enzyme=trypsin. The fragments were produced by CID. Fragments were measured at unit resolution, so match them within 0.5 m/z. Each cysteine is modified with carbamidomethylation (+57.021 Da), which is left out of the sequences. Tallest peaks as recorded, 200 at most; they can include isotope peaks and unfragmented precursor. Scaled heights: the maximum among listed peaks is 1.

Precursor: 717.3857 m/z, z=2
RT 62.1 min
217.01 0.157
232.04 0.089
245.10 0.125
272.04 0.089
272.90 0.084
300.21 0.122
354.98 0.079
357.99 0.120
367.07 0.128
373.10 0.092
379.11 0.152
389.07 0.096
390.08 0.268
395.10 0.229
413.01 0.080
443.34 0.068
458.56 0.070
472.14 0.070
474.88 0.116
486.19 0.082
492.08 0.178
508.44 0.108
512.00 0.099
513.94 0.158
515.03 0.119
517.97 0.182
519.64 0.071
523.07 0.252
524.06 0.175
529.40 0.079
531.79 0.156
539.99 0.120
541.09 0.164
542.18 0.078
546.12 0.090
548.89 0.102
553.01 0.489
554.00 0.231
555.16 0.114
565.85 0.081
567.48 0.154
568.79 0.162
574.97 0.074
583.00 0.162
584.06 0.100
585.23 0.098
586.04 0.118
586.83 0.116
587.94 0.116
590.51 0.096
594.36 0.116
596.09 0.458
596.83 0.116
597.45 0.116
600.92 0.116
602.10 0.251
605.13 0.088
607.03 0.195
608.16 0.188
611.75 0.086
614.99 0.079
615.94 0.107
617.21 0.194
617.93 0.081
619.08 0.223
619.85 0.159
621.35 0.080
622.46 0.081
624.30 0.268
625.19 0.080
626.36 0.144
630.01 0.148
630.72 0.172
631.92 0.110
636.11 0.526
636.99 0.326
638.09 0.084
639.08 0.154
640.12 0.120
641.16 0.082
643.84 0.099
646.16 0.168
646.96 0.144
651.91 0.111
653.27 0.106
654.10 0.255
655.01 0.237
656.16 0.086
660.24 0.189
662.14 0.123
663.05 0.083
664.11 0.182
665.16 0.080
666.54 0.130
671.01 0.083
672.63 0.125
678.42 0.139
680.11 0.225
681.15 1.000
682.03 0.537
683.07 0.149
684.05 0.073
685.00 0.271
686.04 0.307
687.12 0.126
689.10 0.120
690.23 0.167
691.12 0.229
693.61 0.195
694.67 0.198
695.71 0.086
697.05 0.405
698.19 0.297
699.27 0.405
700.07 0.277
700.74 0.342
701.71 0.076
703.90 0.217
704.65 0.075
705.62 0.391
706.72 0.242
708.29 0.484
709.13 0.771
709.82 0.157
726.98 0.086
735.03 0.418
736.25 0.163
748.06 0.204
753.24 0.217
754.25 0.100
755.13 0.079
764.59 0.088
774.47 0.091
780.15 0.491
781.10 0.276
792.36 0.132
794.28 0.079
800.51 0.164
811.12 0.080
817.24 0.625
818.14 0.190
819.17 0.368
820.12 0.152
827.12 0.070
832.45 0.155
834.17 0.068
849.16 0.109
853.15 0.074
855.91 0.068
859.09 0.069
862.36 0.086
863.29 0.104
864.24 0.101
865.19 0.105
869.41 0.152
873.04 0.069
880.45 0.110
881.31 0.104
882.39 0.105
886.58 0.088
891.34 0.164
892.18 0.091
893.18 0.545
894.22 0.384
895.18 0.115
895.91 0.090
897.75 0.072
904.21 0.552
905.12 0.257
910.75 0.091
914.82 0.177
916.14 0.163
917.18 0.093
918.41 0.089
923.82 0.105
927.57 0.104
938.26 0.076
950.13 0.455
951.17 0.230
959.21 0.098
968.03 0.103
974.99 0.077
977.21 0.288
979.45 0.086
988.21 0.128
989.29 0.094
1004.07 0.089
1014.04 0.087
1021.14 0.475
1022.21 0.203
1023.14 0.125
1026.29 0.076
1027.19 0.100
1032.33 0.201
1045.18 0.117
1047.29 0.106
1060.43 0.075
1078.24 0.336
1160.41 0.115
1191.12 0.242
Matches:
  EGLLQLVQYNEK 0.99
Calculated monoisotopic mass: 1432.7562 Da | Precursor error: +0.5 ppm | Explained intensity: 23%
Peaks accounted for: 390.08 y3; 553.01 y4; 681.15 y5; 780.15 y6; 893.18 y7; 1021.14 y8; 413.01 b4; 541.09 b5; 654.10 b6; 753.24 b7; 664.11 y5-NH3; 523.07 b5-H2O; 863.29 b8-H2O; 1026.29 b9-H2O; 272.04 a3; 708.29 p-H2O++; 709.13 p-NH3++; 542.18 b5 M+1; 554.00 y4 M+1; 665.16 y5-NH3 M+1; 682.03 y5 M+1; 754.25 b7 M+1; 781.10 y6 M+1; 894.22 y7 M+1; 1022.21 y8 M+1